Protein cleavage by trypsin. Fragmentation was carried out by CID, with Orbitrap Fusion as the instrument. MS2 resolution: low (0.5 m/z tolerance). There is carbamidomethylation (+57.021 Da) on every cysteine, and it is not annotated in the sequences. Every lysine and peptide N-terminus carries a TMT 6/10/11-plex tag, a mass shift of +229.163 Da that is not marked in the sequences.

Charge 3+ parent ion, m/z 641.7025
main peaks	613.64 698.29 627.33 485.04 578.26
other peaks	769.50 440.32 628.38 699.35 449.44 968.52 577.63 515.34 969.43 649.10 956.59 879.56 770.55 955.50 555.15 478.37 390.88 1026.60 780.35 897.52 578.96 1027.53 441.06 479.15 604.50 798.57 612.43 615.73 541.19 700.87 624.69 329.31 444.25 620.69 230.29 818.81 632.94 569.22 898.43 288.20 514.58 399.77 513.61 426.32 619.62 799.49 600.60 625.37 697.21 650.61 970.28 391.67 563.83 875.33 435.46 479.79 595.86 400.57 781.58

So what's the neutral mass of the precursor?
M = (m/z − 1.00728) × 3 = 1922.086 Da.

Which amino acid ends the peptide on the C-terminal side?
R, arginine.

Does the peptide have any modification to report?
No, none.

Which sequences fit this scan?
  VDPVGTVAWAAPEILR | 99%

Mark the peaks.
m/z 288.20: y2
m/z 627.33: y5
m/z 698.29: y6
m/z 769.50: y7
m/z 955.50: y8
m/z 478.37: y8^2+
m/z 1026.60: y9
m/z 329.31: b1
m/z 444.25: b2
m/z 541.19: b3
m/z 897.52: b7
m/z 449.44: b7^2+
m/z 968.52: b8
m/z 485.04: b8^2+
m/z 578.26: b9^2+
m/z 649.10: b11^2+
m/z 879.56: b7-H2O
m/z 613.64: b10^2+ or y11^2+
m/z 628.38: y5 isotope
m/z 699.35: y6 isotope
m/z 770.55: y7 isotope
m/z 898.43: b7 isotope
m/z 969.43: b8 isotope

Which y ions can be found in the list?
y2, y5, y6, y7, y8 and y9.

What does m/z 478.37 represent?
The peak at m/z 478.37 belongs to y8^2+, i.e. the last 8 residues (WAAPEILR), charge 2+.

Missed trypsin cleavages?
There are none.